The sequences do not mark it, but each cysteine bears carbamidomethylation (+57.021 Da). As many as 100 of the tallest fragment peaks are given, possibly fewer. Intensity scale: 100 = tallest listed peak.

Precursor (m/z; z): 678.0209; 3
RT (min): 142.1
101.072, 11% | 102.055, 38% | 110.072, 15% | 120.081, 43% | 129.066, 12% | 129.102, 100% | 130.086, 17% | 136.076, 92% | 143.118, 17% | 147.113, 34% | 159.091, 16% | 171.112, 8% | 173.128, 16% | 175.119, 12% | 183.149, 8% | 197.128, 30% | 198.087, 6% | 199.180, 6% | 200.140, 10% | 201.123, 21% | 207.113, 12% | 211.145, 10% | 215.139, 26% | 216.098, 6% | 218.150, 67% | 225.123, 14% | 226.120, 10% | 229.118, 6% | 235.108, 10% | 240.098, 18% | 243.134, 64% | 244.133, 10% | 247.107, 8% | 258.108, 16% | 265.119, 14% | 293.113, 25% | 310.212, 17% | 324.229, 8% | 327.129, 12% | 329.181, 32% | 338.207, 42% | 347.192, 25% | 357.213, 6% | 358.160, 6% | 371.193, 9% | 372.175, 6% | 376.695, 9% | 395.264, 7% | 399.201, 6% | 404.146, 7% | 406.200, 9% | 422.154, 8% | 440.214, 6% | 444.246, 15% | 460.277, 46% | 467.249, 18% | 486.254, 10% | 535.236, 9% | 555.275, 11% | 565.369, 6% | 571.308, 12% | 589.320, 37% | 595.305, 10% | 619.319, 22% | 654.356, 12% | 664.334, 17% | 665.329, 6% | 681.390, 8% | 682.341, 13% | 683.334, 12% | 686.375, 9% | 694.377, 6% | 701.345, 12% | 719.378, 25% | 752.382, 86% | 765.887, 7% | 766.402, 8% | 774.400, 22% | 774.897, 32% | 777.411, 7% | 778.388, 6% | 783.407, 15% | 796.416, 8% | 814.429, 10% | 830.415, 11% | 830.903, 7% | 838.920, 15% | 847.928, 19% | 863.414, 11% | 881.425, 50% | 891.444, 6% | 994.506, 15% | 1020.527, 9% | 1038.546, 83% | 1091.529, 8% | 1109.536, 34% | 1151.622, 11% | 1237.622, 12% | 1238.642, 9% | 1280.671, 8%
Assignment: [-17.0265]-QLLEQSLKDLEYELEAK
How sure: firm, 99%
Calculated monoisotopic mass: 2031.0412 Da; Precursor mass error: -0.2 ppm; Intensity explained: 80%; Bond coverage: 15 of 16; Precursor neutral mass: 2031.041 Da; Order taken from the database: Q1-L2
Annotation: y1-H2O (129.10) | Imm-Y (136.08) | y6 (752.38) | b9 (1038.55) | y2 (218.15) | internal LE (243.13) | y7 (881.43) | y4 (460.28) | b3 (338.21) | Imm-E (102.06) | y5 (589.32) | y1 (147.11) | y9 (1109.54) | y3-H2O (329.18) | y13-NH3 2+ (774.90) | a2 (197.13) | internal LE-CO (215.14) | y3 (347.19) | y12 2+ (719.38) | internal EY (293.11) | y10 2+ (619.32) | y13-H2O 2+ (774.40) | y2-NH3 (201.12) | y14 2+ (847.93) | internal EQ-H2O (240.10) | b4 (467.25) | y1-NH3 (130.09) | b6-H2O (664.33) | a3 (310.21) | internal EQ (258.11) | internal SLKD (444.25) | y14-H2O 2+ (838.92) | y13 2+ (783.41) | y8 (994.51) | b2 (225.12) | internal EY-CO (265.12) | b6 (682.34) | b2-H2O (207.11) | y5-H2O (571.31) | y10 (1237.62) | y7-H2O (863.41) | y9 2+ (555.28) | Imm-Q (101.07) | b10 (1151.62) | y2-H2O (200.14) | b5 (595.31) | internal KDLE (486.25) | b9-H2O (1020.53) | internal LEQ (371.19) | internal LEY (406.20) | internal LEYE (535.24) | y6 2+ (376.70) | y9-H2O (1091.53) | b11 (1280.67) | internal EYE (422.15) | internal EYE-H2O (404.15) | b7-H2O (777.41) | internal QS (216.10) | internal LKD (357.21) | internal DLE (358.16) | internal ELE (372.18) | internal DL (229.12) | internal QS-H2O (198.09)

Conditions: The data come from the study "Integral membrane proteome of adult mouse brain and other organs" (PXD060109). The sample was taken from Mus musculus. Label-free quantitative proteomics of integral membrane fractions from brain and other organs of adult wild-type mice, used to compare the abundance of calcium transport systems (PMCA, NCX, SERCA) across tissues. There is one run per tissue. Sample details: genotype: wild type; material: kidney; extract: integral membrane fraction (carbonate-extracted); time: adult. The proteins underwent trypsin digestion.